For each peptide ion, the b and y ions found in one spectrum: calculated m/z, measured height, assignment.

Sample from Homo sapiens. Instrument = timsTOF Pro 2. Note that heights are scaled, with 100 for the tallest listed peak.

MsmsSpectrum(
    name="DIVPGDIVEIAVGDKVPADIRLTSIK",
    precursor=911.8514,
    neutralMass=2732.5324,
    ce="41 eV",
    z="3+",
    peaks={
    328.187: (100, "b3"),
    1203.684: (79, "y23(2+)"),
    229.118: (49, "b2"),
    1012.591: (43, "y19(2+)"),
    806.475: (42, "y15(2+)"),
    952.504: (41, "b19(2+)"),
    1155.157: (40, "y22(2+)"),
    710.372: (34, "b7"),
    809.440: (33, "b8"),
    898.536: (32, "y17(2+)"),
    830.546: (31, "y7"),
    561.361: (26, "y5"),
    756.941: (26, "y14(2+)"),
    1253.218: (26, "y24(2+)"),
    1113.663: (24, "y10"),
    482.261: (19, "b5"),
    963.057: (14, "y18(2+)"),
    1212.731: (6, "y11")
}
)

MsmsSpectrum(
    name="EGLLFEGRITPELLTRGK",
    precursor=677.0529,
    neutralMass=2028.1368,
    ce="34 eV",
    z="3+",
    peaks={
    808.960: (100, "y14(2+)"),
    865.502: (61, "y15(2+)"),
    735.425: (58, "y13(2+)"),
    670.904: (54, "y12(2+)"),
    457.277: (39, "y8(2+)"),
    461.283: (37, "y4"),
    507.801: (34, "y9(2+)"),
    360.235: (32, "y3"),
    574.367: (32, "y5"),
    671.854: (32, "b12(2+)"),
    413.239: (30, "b4"),
    558.806: (28, "b10(2+)"),
    950.554: (28, "y17(2+)"),
    560.308: (25, "b5"),
    687.451: (25, "y6"),
    1116.605: (25, "b10"),
    300.155: (24, "b3"),
    508.282: (23, "b9(2+)"),
    642.393: (21, "y11(2+)"),
    816.494: (21, "y7"),
    913.547: (20, "y8"),
    689.350: (15, "b6"),
    1213.658: (14, "b11"),
    1014.594: (14, "y9"),
    1455.784: (12, "b13"),
    913.512: (9, "b16(2+)"),
    1342.700: (6, "b12"),
    902.473: (6, "b8"),
    1127.678: (5, "y10"),
    1015.557: (2, "b9")
}
)

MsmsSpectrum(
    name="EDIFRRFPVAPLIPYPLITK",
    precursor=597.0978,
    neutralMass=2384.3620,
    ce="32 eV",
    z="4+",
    peaks={
    721.401: (100, "b12(2+)"),
    416.252: (63, "y7(2+)"),
    616.333: (57, "b10(2+)"),
    474.329: (48, "y4"),
    777.943: (41, "b13(2+)"),
    571.381: (38, "y5"),
    831.497: (32, "y7"),
    944.582: (31, "y8")
}
)

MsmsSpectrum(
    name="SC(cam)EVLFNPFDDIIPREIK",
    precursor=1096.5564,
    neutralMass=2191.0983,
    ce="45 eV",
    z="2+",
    peaks={
    589.265: (100, "b5"),
    755.477: (69, "y6"),
    983.588: (54, "y8"),
    1245.684: (52, "y10"),
    642.393: (49, "y5"),
    850.376: (47, "b7"),
    736.333: (38, "b6"),
    1437.635: (37, "b12"),
    1098.615: (27, "y9"),
    1456.779: (17, "y12"),
    1209.525: (14, "b10"),
    1342.737: (13, "y11"),
    868.561: (7, "y7")
}
)

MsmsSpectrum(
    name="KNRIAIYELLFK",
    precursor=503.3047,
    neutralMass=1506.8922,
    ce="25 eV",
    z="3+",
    peaks={
    690.406: (100, "y11(2+)"),
    812.455: (87, "y6"),
    494.782: (77, "b8(2+)"),
    551.324: (72, "b9(2+)"),
    583.367: (58, "b5"),
    649.392: (57, "y5"),
    696.452: (52, "b6"),
    520.349: (51, "y4"),
    294.181: (49, "y2"),
    407.265: (49, "y3"),
    607.866: (48, "b10(2+)"),
    292.187: (35, "b5(2+)"),
    256.669: (27, "b4(2+)"),
    988.557: (27, "b8"),
    681.401: (27, "b11(2+)"),
    348.729: (26, "b6(2+)"),
    925.539: (25, "y7"),
    243.145: (22, "b2"),
    859.515: (19, "b7"),
    406.731: (19, "y6(2+)"),
    430.261: (18, "b7(2+)"),
    996.576: (17, "y8"),
    399.246: (17, "b3"),
    512.330: (16, "b4"),
    633.384: (11, "y10(2+)"),
    1101.641: (10, "b9"),
    1214.726: (8, "b10"),
    463.273: (7, "y7(2+)"),
    1109.661: (6, "y9")
}
)

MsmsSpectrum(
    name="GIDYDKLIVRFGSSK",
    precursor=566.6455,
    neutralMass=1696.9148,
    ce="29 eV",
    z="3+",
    peaks={
    764.412: (100, "y13(2+)"),
    567.853: (50, "y10(2+)"),
    625.367: (28, "y11(2+)"),
    503.806: (24, "y9(2+)"),
    341.188: (21, "y6(2+)"),
    706.898: (21, "y12(2+)"),
    286.140: (19, "b3"),
    660.869: (18, "b11(2+)"),
    447.264: (18, "y8(2+)"),
    893.520: (16, "y8"),
    1006.604: (15, "y9"),
    780.436: (13, "y7"),
    776.412: (13, "b14(2+)"),
    805.409: (12, "b7"),
    564.230: (12, "b5"),
    1134.699: (11, "y10"),
    525.267: (10, "y5"),
    681.368: (10, "y6"),
    692.325: (10, "b6")
}
)

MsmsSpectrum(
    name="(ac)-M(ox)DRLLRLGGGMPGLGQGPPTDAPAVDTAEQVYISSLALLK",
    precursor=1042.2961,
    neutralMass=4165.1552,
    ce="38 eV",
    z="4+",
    peaks={
    687.349: (100, "b5"),
    1316.155: (98, "b26(2+)"),
    855.943: (97, "b16(2+)"),
    1089.543: (97, "b21(2+)"),
    884.453: (85, "b17(2+)"),
    629.823: (83, "b11(2+)"),
    1125.062: (75, "b22(2+)"),
    1363.783: (73, "y12"),
    1007.614: (69, "y9"),
    731.466: (66, "y7"),
    1234.741: (49, "y11"),
    1052.562: (47, "y20(2+)"),
    844.550: (47, "y8"),
    644.434: (38, "y6"),
    444.318: (34, "y4")
}
)

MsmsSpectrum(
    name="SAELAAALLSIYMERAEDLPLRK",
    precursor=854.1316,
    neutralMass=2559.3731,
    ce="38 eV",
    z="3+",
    peaks={
    626.435: (100, "y5"),
    917.498: (87, "y15(2+)"),
    1009.559: (85, "y17(2+)"),
    288.119: (81, "b3"),
    401.203: (79, "b4"),
    1045.077: (61, "y18(2+)"),
    1207.641: (60, "b22(2+)"),
    472.240: (59, "b5"),
    760.898: (58, "y12(2+)"),
    840.483: (55, "b9"),
    543.277: (55, "b6"),
    817.440: (54, "y13(2+)"),
    927.515: (52, "b10"),
    974.040: (50, "y16(2+)"),
    1080.596: (50, "y19(2+)"),
    1463.745: (50, "b14"),
    860.956: (49, "y14(2+)"),
    614.314: (47, "b7"),
    1201.659: (47, "y21(2+)"),
    679.366: (42, "y11(2+)"),
    1137.138: (38, "y20(2+)"),
    727.398: (36, "b8"),
    303.214: (31, "y2"),
    741.462: (17, "y6")
}
)

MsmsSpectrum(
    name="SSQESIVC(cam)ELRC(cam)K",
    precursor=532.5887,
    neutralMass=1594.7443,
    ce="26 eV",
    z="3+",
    peaks={
    433.205: (100, "y6(2+)"),
    647.318: (100, "y10(2+)"),
    865.402: (61, "y6"),
    353.189: (52, "y5(2+)"),
    482.739: (40, "y7(2+)"),
    754.863: (39, "y12(2+)"),
    576.329: (39, "y4"),
    582.797: (36, "y9(2+)"),
    303.130: (32, "b3"),
    711.347: (26, "y11(2+)"),
    964.470: (25, "y7"),
    432.173: (19, "b4"),
    705.371: (16, "y5"),
    1077.554: (16, "y8"),
    1293.629: (15, "y10"),
    463.245: (10, "y3")
}
)

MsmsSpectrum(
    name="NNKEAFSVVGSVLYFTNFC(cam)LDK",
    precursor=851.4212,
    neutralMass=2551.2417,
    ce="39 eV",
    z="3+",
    peaks={
    495.256: (100, "b9(2+)"),
    567.283: (81, "b11(2+)"),
    523.767: (80, "b10(2+)"),
    673.359: (78, "b13(2+)"),
    989.505: (78, "b9"),
    522.745: (76, "y8(2+)"),
    890.437: (76, "b8"),
    828.425: (75, "b15(2+)"),
    754.891: (74, "b14(2+)"),
    604.276: (71, "y9(2+)"),
    1044.482: (70, "y8"),
    445.722: (68, "b8(2+)"),
    616.817: (64, "b12(2+)"),
    535.254: (62, "y4"),
    660.818: (62, "y10(2+)"),
    1009.505: (61, "b18(2+)"),
    796.366: (60, "y6"),
    935.970: (60, "b17(2+)"),
    1320.629: (59, "y10"),
    557.268: (58, "b5"),
    682.323: (47, "y5"),
    791.368: (47, "b7"),
    1133.559: (46, "b11"),
    1089.520: (44, "b19(2+)"),
    262.140: (41, "y2"),
    704.336: (38, "b6"),
    1207.545: (36, "y9"),
    1563.751: (33, "y13"),
    897.413: (31, "y7")
}
)